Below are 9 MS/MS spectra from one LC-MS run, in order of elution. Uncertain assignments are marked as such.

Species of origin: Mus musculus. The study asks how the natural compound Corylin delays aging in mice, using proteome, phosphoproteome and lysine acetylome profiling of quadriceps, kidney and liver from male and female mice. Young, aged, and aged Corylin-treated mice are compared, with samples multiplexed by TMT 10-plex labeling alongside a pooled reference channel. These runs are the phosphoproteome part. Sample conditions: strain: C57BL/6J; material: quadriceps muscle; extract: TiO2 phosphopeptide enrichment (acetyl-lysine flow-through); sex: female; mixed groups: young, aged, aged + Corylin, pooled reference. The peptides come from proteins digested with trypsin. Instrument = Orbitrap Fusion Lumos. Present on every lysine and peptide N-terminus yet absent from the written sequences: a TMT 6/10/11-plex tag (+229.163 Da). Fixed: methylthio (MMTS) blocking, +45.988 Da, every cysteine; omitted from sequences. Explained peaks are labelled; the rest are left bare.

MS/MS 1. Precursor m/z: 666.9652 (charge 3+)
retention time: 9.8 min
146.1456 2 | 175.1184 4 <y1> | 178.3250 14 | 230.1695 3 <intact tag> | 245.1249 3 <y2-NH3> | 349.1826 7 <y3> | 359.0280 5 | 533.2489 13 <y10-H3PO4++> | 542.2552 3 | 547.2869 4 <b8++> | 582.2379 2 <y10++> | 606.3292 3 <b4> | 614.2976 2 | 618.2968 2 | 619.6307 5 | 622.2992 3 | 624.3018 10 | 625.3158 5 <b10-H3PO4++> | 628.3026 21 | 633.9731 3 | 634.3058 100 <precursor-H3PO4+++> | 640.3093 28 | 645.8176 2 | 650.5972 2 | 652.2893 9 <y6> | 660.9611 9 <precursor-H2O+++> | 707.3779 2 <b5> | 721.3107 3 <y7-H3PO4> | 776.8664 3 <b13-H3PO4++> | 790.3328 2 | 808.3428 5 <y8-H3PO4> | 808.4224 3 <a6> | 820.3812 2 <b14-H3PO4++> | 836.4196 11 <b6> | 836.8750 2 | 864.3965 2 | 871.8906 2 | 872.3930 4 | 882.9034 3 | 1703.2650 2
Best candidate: TSTSTETRSS[Phospho]SSESSR [85%]; alternatively TSTSTETRS[Phospho]SSSESSR [15%]
Too few site-determining ions to place the modification firmly.
Mass error: -0.2 ppm; Intensity explained: 61%; Backbone bonds with an ion: 7 of 15; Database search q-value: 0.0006; Neutral mass: 1997.874 Da; Order not fixed by the main ion series: T1-S4, T7-R8, S9-S10, S11-E13

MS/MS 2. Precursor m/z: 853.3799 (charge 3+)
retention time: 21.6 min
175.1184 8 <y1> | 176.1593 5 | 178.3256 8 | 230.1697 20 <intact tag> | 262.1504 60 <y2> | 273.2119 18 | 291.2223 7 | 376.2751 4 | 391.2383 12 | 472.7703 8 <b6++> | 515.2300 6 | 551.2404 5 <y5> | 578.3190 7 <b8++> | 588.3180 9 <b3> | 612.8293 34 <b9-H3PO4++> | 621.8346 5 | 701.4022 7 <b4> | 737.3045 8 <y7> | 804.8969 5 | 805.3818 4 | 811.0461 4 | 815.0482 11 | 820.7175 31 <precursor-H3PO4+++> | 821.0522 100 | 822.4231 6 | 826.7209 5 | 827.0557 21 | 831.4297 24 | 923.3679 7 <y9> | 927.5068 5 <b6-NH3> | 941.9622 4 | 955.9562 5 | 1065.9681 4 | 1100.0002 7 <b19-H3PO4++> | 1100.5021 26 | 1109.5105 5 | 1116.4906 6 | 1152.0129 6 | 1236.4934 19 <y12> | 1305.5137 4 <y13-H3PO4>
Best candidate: TQEISRPNS[Phospho]PSEGEGESSDSR [99%]
Mass error: +1.8 ppm; Intensity explained: 44%; Backbone bonds with an ion: 10 of 20; Neutral mass: 2557.118 Da; Order not fixed by the main ion series: T1-E3, S5-R6, P7-N8, P10-E12, G13-E14, G15-E16, S17-D19

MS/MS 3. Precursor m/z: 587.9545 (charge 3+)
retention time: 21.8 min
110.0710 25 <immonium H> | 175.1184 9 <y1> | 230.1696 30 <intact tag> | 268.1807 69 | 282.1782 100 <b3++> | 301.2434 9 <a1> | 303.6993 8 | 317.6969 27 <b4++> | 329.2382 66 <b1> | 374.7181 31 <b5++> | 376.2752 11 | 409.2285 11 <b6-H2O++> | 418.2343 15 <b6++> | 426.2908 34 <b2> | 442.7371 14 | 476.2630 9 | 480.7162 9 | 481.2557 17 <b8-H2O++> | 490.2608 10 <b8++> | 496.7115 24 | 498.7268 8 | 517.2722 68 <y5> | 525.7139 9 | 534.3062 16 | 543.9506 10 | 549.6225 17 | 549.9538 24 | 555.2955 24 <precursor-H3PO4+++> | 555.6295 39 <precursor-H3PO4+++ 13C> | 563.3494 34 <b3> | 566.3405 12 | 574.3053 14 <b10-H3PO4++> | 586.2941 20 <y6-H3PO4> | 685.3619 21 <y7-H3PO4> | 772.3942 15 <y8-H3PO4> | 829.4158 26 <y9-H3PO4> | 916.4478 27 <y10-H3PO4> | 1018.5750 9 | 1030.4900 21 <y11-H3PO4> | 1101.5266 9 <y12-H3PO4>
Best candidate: VPHANSGSVS[Phospho]PSASR [99%]
Mass error: +0.4 ppm; Intensity explained: 74%; Backbone bonds with an ion: 9 of 14; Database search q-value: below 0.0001; Neutral mass: 1760.842 Da; Order not fixed by the main ion series: G7-S8, V9-S10, P11-S14

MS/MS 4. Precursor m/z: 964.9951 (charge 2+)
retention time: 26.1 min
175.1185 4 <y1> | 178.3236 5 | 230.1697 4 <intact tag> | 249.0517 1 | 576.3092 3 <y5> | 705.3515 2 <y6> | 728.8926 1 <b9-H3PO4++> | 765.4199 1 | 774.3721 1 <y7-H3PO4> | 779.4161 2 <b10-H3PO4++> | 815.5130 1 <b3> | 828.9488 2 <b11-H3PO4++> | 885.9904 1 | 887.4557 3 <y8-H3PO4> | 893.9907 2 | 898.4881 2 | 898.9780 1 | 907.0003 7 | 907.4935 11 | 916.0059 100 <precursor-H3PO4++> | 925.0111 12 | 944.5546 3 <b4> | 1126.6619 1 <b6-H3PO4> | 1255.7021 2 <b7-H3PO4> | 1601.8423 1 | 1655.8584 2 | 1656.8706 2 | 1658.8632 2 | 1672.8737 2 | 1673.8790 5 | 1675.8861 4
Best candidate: NNKELS[Phospho]ESNTVR [99%]
Mass error: -0.7 ppm; Intensity explained: 68%; Backbone bonds with an ion: 5 of 11; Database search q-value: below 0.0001; Neutral mass: 1927.976 Da; Order not fixed by the main ion series: N1-K3, L5-S6, S8-V11

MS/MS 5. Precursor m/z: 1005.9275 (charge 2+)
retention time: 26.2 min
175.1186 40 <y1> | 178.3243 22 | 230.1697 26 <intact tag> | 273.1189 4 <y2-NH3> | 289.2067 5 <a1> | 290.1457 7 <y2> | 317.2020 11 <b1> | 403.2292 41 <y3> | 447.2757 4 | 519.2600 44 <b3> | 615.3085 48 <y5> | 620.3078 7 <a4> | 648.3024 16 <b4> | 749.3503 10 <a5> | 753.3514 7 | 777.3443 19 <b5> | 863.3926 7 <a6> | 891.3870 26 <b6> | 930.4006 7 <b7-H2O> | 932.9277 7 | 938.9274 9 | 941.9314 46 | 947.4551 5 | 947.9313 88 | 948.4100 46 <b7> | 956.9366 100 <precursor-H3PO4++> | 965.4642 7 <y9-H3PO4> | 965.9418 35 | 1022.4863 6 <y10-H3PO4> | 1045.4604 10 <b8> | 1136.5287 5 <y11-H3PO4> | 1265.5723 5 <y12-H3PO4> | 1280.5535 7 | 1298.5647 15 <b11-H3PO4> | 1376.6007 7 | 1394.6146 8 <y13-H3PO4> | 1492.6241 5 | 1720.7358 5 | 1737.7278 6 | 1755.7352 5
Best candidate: SSDEENGPPSS[Phospho]PDLDR [85%]; alternatively SSDEENGPPS[Phospho]SPDLDR [10%]
Too few site-determining ions to place the modification firmly.
Mass error: -0.7 ppm; Intensity explained: 67%; Backbone bonds with an ion: 11 of 15; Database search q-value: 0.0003; Neutral mass: 2009.840 Da; Order not fixed by the main ion series: S2-D3, P9-S11, P12-D13

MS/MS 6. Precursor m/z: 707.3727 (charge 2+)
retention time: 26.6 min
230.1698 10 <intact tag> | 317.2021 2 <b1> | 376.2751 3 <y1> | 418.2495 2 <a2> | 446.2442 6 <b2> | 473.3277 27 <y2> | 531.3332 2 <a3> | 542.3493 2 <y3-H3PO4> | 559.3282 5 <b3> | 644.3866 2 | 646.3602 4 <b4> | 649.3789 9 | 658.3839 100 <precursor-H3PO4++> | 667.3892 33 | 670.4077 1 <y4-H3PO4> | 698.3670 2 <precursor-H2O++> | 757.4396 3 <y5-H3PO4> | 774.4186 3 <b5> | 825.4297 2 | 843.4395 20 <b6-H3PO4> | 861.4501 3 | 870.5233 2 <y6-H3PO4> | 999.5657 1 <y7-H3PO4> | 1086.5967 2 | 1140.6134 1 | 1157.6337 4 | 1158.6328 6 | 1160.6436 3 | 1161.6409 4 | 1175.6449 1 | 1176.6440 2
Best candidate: SELSQS[Phospho]PK [99%]
Mass error: -0.7 ppm; Intensity explained: 74%; Backbone bonds with an ion: 7 of 7; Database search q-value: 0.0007; Neutral mass: 1412.731 Da; Order not fixed by the main ion series: none

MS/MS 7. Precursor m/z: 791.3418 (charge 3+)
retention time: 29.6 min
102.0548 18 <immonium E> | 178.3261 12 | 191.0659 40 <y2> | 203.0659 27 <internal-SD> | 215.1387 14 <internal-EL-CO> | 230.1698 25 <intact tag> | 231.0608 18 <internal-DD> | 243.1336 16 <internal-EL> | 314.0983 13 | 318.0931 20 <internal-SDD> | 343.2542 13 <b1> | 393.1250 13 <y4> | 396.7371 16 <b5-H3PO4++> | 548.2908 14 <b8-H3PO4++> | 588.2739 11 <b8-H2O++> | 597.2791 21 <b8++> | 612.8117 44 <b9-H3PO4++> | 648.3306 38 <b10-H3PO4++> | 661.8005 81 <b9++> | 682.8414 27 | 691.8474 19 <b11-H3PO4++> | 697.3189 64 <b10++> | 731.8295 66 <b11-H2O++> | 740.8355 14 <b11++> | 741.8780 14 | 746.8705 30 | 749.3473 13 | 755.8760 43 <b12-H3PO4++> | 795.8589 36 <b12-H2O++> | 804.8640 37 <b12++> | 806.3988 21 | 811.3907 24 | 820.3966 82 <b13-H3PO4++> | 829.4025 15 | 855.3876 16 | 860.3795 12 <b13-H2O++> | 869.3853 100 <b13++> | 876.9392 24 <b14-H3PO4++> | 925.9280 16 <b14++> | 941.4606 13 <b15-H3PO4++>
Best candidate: IHRSS[Phospho]SSEEASQELESDDG [50%]; alternatively IHRS[Phospho]SSSEEASQELESDDG [30%]; alternatively IHRSSSS[Phospho]EEASQELESDDG [5%]; alternatively IHRSSS[Phospho]SEEASQELESDDG [5%]
Too few site-determining ions to place the modification firmly.
Neutral mass: 2371.004 Da

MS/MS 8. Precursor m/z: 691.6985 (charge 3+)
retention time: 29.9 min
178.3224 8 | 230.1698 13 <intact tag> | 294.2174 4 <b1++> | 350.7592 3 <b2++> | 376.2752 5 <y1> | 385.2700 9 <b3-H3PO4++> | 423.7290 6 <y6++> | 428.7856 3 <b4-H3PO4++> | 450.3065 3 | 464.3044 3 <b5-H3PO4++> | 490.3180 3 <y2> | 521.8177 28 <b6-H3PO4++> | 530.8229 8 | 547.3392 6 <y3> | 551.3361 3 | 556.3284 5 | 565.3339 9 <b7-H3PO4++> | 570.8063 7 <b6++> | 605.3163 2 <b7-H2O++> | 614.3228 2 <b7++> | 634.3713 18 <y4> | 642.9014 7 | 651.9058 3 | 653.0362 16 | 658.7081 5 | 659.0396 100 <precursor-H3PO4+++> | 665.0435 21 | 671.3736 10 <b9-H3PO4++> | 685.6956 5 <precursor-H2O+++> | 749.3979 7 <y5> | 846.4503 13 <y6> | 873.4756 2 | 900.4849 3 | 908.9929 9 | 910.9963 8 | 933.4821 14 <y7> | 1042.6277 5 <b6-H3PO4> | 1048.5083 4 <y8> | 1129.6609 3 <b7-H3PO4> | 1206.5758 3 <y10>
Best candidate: KLS[Phospho]SADSPDSGNK [98%]
Mass error: -1.1 ppm; Intensity explained: 74%; Backbone bonds with an ion: 11 of 12; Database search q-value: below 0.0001; Neutral mass: 2072.074 Da; Order not fixed by the main ion series: S4-A5

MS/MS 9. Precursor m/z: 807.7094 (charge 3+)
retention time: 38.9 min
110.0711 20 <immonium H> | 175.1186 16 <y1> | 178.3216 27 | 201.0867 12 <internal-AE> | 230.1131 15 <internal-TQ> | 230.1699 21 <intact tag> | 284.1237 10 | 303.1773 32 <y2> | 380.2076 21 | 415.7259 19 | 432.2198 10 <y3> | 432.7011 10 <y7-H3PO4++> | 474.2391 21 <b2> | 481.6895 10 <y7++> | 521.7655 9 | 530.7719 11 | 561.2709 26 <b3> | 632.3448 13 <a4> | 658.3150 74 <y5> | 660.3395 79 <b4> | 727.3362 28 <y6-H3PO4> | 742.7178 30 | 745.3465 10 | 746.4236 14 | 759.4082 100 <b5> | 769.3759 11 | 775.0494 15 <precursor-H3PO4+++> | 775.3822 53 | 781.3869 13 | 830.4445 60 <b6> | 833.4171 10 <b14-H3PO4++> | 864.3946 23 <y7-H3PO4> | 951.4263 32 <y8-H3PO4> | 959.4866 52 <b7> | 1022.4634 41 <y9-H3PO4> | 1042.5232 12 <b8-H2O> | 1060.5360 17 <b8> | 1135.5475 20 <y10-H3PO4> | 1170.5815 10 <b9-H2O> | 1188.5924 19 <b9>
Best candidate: EDSVVAETQLASHS[Phospho]PEEQR [99%]
Mass error: +0.2 ppm; Intensity explained: 78%; Backbone bonds with an ion: 13 of 18; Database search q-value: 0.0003; Neutral mass: 2420.106 Da; Order not fixed by the main ion series: E1-D2, L10-S12, H13-S14, P15-E16